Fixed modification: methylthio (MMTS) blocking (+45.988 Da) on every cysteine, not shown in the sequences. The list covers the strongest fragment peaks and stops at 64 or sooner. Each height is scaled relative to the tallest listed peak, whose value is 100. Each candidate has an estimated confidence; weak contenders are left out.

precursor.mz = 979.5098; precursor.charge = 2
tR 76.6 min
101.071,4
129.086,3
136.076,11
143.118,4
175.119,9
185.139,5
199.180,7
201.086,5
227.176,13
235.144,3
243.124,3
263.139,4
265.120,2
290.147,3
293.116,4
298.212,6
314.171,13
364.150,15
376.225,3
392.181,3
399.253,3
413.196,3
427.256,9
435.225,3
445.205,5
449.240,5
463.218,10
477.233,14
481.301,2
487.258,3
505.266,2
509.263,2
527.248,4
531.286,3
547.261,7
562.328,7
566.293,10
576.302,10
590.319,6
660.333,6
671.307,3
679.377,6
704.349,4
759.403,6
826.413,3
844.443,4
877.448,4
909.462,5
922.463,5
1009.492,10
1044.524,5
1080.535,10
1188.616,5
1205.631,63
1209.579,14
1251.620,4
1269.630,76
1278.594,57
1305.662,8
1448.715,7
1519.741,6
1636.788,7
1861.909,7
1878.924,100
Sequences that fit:
- ILAEYVPGAAFM(ox)LGFSQK	0.99
Theoretical neutral mass: 1957.0019 Da | Mass error: +1.6 ppm | Bonds covered: 9 of 17 | Residues whose order the peaks leave open: P7-A9, A10-F11, G14-K18
Identified fragments:
566.293	y(5)
679.377	y(6)
826.413	y(7)
1044.524	y(9)
1269.630	y(12)
227.176	b(2)
298.212	b(3)
427.256	b(4)
590.319	b(5)
1205.631	y(12)-64
1251.620	y(12)-18
199.180	a(2)
562.328	a(5)
314.171	internal LAE
364.150	internal AEY
392.181	internal EYV
463.218	internal AEYV
477.233	internal LAEY
101.071	Q immonium
136.076	Y immonium

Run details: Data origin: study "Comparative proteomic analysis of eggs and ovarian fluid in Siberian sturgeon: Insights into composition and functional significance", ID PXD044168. Sample origin: Acipenser baerii. Enzyme: trypsin. The measurements were made on Orbitrap Exploris 480.